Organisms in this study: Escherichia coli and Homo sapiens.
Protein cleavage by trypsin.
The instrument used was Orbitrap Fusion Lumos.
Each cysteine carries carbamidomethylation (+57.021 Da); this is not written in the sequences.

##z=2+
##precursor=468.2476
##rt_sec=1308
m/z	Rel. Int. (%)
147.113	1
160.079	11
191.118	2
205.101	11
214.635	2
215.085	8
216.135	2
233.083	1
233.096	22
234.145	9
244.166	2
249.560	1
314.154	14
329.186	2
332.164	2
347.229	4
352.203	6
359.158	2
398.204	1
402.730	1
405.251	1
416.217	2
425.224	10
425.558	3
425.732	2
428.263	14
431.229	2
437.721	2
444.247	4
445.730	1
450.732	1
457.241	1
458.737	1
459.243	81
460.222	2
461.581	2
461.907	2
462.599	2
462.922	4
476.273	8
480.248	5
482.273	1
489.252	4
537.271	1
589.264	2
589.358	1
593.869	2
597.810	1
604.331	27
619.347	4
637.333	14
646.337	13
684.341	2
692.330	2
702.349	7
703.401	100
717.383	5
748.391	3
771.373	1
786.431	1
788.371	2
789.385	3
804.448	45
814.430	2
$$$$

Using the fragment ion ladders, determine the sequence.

Since the precursor at m/z 468.2476 has charge 2+, its neutral mass is 934.481 Da.

For the y series, read from the C-terminus and start from water plus a proton (19.018):
y1 147.113: +128.095 = K
y2 234.145: +87.032 = S
y3 347.229: +113.084 = L/I
y4 476.273: +129.044 = E
y5 604.331: +128.058 = Q
y6 703.401: +99.070 = V
y7 804.448: +101.047 = T
From the last y ion to the whole peptide (MH+): 131.04 = M

Reading the b ions from the N-terminus, with a proton (1.007) as the start:
b2 233.096: +232.089 = a gap that could be M + T
b3 332.164: +99.068 = V
b4 460.222: +128.058 = Q
b5 589.264: +129.042 = E
b6 702.349: +113.085 = L/I
b7 789.385: +87.036 = S
MH+ less water exceeds the last b ion by 128.09, corresponding to K

Spectrum assigned to MTVQELSK (calc. 934.479 Da). These steps cannot tell L from I.

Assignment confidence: very high, 99%
Peaks accounted for: y1 147.11; y2 234.15; y3 347.23; y4 476.27; y5 604.33; y6 703.40; y6^2 352.20; y7 804.45; y7^2 402.73; b2 233.10; b3 332.16; b4 460.22; b5 589.26; b6 702.35; b7 789.39; y2-18 216.14; y7-18 786.43; b2-18 215.09; b3-18 314.15; b6-18 684.34; b7-18 771.37; a2 205.10; precursor-18^2 459.24; int. TVQ 329.19